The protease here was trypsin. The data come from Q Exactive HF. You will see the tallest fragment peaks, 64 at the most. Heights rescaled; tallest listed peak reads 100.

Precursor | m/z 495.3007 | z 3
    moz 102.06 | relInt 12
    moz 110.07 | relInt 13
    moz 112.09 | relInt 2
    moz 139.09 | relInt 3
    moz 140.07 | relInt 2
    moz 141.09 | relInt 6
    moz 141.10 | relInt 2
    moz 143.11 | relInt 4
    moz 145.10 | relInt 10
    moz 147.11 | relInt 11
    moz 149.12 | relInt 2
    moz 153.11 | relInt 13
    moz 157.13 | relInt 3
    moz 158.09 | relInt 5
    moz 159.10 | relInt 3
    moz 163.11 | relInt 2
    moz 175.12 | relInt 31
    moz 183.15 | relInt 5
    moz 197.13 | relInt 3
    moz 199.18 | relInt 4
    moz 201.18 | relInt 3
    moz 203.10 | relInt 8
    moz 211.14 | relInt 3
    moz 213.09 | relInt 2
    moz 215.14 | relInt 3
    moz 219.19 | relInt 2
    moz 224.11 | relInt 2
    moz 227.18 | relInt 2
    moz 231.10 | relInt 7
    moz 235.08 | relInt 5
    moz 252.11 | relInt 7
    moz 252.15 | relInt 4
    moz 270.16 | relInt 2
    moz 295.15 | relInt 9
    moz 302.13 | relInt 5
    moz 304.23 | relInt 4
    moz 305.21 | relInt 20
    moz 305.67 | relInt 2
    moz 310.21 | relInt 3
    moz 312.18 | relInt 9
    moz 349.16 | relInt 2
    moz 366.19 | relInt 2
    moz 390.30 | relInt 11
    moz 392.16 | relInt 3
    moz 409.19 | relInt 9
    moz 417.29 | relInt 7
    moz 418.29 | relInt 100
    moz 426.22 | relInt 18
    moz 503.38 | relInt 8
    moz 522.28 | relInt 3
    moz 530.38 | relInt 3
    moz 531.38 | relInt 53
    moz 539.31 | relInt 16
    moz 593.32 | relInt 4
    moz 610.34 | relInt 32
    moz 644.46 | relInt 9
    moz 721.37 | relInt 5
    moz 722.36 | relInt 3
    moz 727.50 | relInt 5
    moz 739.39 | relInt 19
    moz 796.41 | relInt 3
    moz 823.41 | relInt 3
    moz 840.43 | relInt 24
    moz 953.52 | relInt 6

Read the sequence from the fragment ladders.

The precursor is at m/z 495.3007, its charge is 3+, and its neutral mass is 1482.880 Da.

For the y series, read from the C-terminus and start from water plus a proton (19.018):
y1 175.12: +156.10 = R
y2 312.18: +137.06 = H
y3 426.22: +114.04 = N
y4 539.31: +113.09 = L/I
y5 610.34: +71.03 = A
y6 739.39: +129.05 = E
y7 840.43: +101.04 = T
y8 953.52: +113.09 = L/I
Difference between MH+ and the last y ion: 530.37 = possibly L/I + L/I, after taking off the terminal +304.21

b series from the N-terminal end, starting value H+ (1.007):
b1 418.29: +417.28 = L/I with the terminal +304.21
b2 531.38: +113.09 = L/I
b3 644.46: +113.08 = L/I

(itraq8)-ILLTEAINHR matches; calculated mass 1482.883 Da. The steps do not tell L from I, so the letters chosen there are not shown by the ladders.

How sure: almost certain
Interpreted peaks:
102.06 imm. E
110.07 imm. H
112.09 imm. R-17
158.09 y(1)-17
175.12 y(1)
197.13 int(LT-18)
199.18 int(LL-28)
203.10 int(TE-28)
213.09 int(TE-18)
215.14 int(LT)
224.11 int(NH-28)
227.18 int(LL)
231.10 int(TE)
252.11 int(NH)
270.16 y(4)(2+)
295.15 y(2)-17
302.13 int(TEA)
305.67 y(5)(2+)
312.18 y(2)
390.30 a(1)
409.19 y(3)-17
418.29 b(1)
426.22 y(3)
503.38 a(2)
522.28 y(4)-17
531.38 b(2)
539.31 y(4)
593.32 y(5)-17
610.34 y(5)
644.46 b(3)
721.37 y(6)-18
722.36 y(6)-17
727.50 b(4)-18
739.39 y(6)
823.41 y(7)-17
840.43 y(7)
953.52 y(8)